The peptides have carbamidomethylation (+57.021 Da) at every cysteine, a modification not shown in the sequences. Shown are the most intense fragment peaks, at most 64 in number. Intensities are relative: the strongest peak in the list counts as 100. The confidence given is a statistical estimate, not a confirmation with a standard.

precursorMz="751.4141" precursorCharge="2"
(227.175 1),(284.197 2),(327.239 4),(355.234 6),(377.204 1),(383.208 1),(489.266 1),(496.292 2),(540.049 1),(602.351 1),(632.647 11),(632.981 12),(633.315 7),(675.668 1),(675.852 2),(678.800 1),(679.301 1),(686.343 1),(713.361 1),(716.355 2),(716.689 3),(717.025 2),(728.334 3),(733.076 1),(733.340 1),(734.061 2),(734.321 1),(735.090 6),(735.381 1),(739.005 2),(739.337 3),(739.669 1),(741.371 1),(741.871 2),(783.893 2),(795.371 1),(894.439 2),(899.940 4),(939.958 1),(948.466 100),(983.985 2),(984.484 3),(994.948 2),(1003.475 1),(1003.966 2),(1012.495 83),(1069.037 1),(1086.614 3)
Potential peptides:
* TSNIGSQVLLENVK, 60%
Neutral mass: 1500.814 Da
Ion assignments:
489.266,y4
602.351,y5
1086.614,y10

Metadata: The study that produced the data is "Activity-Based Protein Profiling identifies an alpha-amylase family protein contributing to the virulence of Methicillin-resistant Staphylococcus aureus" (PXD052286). Biological source: Staphylococcus aureus. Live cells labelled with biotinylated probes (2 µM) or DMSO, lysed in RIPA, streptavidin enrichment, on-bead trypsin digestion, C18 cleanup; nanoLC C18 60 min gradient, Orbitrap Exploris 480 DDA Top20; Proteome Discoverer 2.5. Recorded for this sample: strain: USA300 JE2; material: cells; medium: tryptic soy agar with 100 mM MgCl2; time: 24 h growth; extract: streptavidin enrichment of probe-labelled proteins. Digested with trypsin. Fragmentation method: CID.